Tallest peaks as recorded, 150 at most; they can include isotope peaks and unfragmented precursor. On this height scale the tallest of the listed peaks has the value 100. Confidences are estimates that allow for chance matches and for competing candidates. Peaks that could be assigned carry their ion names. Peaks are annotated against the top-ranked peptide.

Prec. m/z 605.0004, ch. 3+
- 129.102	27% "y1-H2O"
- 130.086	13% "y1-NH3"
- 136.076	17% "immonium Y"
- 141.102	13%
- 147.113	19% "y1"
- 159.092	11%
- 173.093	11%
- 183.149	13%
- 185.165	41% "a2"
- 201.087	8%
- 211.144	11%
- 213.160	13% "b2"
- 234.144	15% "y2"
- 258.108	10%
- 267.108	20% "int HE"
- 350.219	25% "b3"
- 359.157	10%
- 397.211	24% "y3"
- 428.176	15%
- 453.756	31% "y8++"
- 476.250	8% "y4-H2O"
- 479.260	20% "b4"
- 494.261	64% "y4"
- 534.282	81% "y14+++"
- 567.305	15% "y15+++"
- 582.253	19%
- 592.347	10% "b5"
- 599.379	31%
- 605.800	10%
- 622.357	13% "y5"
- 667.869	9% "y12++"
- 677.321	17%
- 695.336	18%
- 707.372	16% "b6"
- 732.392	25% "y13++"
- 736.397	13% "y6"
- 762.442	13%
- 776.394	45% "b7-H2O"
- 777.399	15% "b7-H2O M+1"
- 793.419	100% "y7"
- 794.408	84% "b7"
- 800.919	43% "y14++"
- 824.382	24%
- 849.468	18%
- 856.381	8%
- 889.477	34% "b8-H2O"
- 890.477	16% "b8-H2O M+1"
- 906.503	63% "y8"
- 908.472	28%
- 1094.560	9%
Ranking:
#1 IVHEIDSILGNKPYSK	almost certain
Mods: none | Matched intensity: 76% | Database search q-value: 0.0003 | From protein: Voltage-gated potassium channel subunit beta-2 (Kcnab2, P62482) | Location: 347-362 | Species: Mus musculus | Precursor neutral mass: 1811.979 Da | Peptide ends: one end was not made by the enzyme | Order not fixed by the main ion series: none

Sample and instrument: This sample is of Mus musculus origin. Recorded for this sample: material: brain. Digestion of the proteins employed trypsin. The measurements were made on Q Exactive.